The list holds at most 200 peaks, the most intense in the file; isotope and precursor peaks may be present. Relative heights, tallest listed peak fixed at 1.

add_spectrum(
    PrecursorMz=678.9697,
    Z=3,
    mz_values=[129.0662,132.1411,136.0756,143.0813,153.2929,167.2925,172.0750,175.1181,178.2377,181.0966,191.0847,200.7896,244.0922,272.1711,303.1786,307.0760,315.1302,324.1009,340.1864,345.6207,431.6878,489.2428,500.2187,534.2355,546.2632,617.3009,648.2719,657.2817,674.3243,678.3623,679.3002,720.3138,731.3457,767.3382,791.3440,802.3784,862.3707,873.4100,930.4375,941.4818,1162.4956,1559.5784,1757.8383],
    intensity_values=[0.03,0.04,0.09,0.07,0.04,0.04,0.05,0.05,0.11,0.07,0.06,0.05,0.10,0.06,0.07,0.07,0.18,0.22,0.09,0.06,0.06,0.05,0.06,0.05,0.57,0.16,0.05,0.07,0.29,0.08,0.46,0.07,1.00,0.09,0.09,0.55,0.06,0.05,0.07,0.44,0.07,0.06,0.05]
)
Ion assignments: y1 175.12, y3 303.18, y5 489.24, y6 546.26, y7 617.30, y8 674.32, y9 731.35, y10 802.38, y11 873.41, y12 930.44, b2 324.10, b4 534.24, b6 720.31, b7 791.34, b8 862.37, b12 1162.50, int(GA) 129.07, int(AA) 143.08, int(GAD) 244.09, int(AGAD) 315.13, int(PLE) 340.19, int(C[+57.0215]PLE) 500.22, imm. Y 136.08
ID: YC[+57.0215]PLEGAAGADGAAGGAGGEAGR [99%]
Modified residues: carbamidomethylation on C2
Elemental formula: C82H127N27O32S
Calculated mass: 2033.8861 Da
Error: +0.6 ppm
Bond coverage: 15 of 22
Organism: Trichoplusia ni

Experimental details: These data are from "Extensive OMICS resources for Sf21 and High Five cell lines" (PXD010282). The study covers Spodoptera frugiperda and Trichoplusia ni. Conditions of this sample: strain: High Five; material: cells; extract: tryptic peptides, high pH reversed-phase prefractionated; method: MaxQuant Andromeda peak list, HCD FTMS. Proteins were cut into peptides with trypsin. Charge deconvolution was applied to those fragments whose charge was readable.